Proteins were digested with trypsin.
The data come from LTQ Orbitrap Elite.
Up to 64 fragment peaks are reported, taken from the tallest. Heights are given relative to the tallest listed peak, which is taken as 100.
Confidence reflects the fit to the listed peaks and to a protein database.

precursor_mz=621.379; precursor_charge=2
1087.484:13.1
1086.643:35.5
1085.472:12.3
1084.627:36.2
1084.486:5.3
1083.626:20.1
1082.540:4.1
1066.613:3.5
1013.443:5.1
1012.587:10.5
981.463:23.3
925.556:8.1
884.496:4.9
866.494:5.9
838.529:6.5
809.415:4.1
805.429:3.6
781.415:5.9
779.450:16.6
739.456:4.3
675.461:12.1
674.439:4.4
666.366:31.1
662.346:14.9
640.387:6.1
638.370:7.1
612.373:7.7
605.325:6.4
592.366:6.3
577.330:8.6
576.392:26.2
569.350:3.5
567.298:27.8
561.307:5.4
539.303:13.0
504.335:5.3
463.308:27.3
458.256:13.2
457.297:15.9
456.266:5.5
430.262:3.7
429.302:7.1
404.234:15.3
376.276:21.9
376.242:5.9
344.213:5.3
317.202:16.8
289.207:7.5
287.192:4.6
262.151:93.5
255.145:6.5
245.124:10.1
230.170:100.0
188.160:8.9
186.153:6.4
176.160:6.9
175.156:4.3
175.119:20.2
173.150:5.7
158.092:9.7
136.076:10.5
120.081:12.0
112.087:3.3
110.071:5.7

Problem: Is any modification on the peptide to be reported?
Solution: Yes. Mods: a TMT 6/10/11-plex tag on the N-terminus and a TMT 6/10/11-plex tag on K7.

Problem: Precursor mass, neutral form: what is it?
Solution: The neutral mass is 1240.743 Da, from (m/z − 1.00728) × 2.

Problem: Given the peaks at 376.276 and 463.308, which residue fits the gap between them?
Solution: The residue mass of serine (S) is 87.032, which matches the gap of 87.032.

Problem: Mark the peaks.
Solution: 376.276 = y1, 463.308 = y2, 576.392 = y3, 675.461 = y4, 838.529 = y5, 925.556 = y6, 317.202 = b1, 404.234 = b2, 567.298 = b3, 666.366 = b4, 779.450 = b5, 289.207 = a1, 376.242 = a2, 539.303 = a3, 638.370 = a4, 612.373 = precursor-H2O++, 136.076 = imm Y, 230.170 = cleaved tag

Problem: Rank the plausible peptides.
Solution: (+229.16)-SSYVLSK(+229.16)
Chance of being right: 99%

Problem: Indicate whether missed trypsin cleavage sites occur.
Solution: No.

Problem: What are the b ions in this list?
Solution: b1, b2, b3, b4 and b5.

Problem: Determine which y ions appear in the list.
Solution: y1, y2, y3, y4, y5 and y6.

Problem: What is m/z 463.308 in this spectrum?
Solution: The peak at m/z 463.308 is y2: the last 2 residues (SK), charge 1+.